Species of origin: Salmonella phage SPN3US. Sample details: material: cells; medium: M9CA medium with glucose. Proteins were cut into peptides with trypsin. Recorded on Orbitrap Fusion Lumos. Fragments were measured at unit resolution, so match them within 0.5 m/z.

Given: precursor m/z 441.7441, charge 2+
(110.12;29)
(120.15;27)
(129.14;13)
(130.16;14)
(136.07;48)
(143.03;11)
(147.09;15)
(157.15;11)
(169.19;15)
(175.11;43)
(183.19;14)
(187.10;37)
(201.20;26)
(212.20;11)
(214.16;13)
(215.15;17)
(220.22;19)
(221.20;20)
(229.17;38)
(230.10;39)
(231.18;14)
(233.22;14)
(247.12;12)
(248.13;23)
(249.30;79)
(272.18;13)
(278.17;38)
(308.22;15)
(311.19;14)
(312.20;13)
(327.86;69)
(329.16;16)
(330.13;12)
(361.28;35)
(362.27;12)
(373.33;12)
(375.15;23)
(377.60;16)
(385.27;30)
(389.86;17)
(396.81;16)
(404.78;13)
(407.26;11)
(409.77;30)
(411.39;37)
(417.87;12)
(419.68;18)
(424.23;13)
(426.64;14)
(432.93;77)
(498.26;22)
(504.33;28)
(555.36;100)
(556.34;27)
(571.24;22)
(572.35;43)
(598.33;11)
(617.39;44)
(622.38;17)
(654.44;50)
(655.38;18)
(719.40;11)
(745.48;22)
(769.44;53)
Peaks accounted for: 555.36 [y5], 432.93 [precursor-18(2+)], 327.86 [y6(2+)], 769.44 [y7], 654.44 [y6], 175.11 [y1], 278.17 [y5(2+)], 229.17 [b2], 361.28 [y3], 385.27 [b4], 110.12 [immonium H], 504.33 [b5-18], 556.34 [y5+i], 201.20 [a2], 498.26 [y4], 655.38 [y6+i], 362.27 [y3+i], 157.15 [y1-18]
What it could be:
1. LDVGHSVR: near certain
Calculated monoisotopic mass: 881.4719 Da
Precursor mass error: +2.0 ppm
Matched intensity: 43%
Residues whose order the peaks leave open: S6-V7